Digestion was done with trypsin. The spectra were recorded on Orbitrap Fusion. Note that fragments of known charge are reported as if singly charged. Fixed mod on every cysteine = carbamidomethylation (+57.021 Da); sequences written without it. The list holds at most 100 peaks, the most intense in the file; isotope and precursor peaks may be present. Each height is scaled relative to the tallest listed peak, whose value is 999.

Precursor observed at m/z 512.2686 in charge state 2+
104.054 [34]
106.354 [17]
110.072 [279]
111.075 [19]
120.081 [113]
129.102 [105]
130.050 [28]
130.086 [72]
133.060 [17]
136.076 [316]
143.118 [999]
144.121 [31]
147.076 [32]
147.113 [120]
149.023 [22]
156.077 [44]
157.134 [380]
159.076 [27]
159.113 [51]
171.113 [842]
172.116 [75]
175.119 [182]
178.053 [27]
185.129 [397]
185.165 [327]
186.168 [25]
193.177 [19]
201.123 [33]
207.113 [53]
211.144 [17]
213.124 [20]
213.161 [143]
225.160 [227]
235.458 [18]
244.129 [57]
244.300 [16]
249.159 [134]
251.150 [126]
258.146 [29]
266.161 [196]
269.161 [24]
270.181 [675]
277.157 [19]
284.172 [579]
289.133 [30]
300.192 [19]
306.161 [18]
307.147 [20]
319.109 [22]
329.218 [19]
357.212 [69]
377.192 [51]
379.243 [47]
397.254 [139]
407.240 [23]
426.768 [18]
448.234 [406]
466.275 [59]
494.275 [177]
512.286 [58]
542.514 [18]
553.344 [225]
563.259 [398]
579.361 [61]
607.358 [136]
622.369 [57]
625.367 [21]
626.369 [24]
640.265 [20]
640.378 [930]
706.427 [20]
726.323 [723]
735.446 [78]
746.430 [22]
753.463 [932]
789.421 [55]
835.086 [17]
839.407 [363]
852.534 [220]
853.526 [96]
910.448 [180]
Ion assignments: [(104.05, "Imm-M"), (136.08, "Imm-Y"), (157.13, "a2"), (175.12, "y1"), (185.13, "b2"), (289.13, "y2-17"), (306.16, "y2"), (448.23, "y4"), (563.26, "y5"), (726.32, "y6"), (839.41, "y7"), (910.45, "y8")]
Possible peptides:
#1 LAIYDAAMR | 0.99
Formula: C45H74N12O13S
Theoretical neutral mass: 1022.5219 Da
Matched intensity: 27%
Bond coverage: 7 of 8
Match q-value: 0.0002
Order not shown by the fragments: none